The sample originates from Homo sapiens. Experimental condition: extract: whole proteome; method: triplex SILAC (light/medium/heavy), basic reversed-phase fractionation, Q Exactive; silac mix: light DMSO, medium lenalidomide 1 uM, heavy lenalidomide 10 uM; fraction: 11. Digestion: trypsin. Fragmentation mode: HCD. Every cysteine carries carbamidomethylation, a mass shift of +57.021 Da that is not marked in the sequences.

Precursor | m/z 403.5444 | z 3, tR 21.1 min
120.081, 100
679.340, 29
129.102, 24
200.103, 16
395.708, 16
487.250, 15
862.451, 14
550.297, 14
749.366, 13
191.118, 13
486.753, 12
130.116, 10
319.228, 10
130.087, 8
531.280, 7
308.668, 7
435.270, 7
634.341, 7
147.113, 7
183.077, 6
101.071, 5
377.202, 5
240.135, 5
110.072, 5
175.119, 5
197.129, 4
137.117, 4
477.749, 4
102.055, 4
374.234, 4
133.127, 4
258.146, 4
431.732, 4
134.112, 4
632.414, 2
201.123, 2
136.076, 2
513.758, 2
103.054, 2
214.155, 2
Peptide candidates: {"FAQIDEKTEK": "99%"}
Formula: C53H85N13O19
Monoisotopic mass: 1207.6085 Da
Mass error: +2.4 ppm
Backbone bonds with an ion: 6 of 9
From protein: Inner centromere protein (INCENP, Q9NQS7)
Neutral mass: 1207.611 Da
Order taken from the database: A2-Q3, E6-K7, T8-E9
Peak identities: 147.113 -> y1; 377.202 -> y3; 634.341 -> y5; 749.366 -> y6; 862.451 -> y7; 431.732 -> y7(2+); 531.280 -> y9(2+); 129.102 -> y1-18; 130.087 -> y1-17; 258.146 -> y2-18; 308.668 -> y5-18(2+); 486.753 -> y8-18(2+); 487.250 -> y8-17(2+); 191.118 -> a2; 200.103 -> internal AQ; 101.071 -> Imm-Q; 102.055 -> Imm-E; 120.081 -> Imm-F